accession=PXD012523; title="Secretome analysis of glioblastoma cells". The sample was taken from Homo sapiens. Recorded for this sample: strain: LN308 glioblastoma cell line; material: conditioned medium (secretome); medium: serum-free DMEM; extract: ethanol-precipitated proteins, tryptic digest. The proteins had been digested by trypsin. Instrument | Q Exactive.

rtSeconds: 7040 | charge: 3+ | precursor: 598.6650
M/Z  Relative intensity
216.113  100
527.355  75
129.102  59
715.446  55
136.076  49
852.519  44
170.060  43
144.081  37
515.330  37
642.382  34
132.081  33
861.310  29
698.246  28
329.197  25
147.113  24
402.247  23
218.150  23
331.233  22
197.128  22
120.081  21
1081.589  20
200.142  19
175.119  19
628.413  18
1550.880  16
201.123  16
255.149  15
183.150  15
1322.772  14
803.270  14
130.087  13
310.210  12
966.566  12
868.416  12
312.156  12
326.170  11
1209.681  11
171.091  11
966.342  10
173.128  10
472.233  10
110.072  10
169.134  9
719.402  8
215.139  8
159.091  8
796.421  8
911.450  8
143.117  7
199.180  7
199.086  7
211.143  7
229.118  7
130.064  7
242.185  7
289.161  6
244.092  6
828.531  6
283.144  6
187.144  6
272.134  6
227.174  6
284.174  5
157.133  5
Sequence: [+57.0215]-WLDLKDNPLDPVLAK 75%; something else 25%
Observed mass: 1792.973 Da
Identified fragments:
147.113  y1
218.150  y2
331.233  y3
527.355  y5
642.382  y6
852.519  y8
966.566  y9
1081.589  y10
1209.681  y11
1322.772  y12
719.402  y13++
1550.880  y14
129.102  y1-H2O
130.087  y1-NH3
201.123  y2-NH3
216.113  a1
329.197  a2
310.210  PVL internal
312.156  DPV internal
326.170  PLD internal
159.091  imm(W)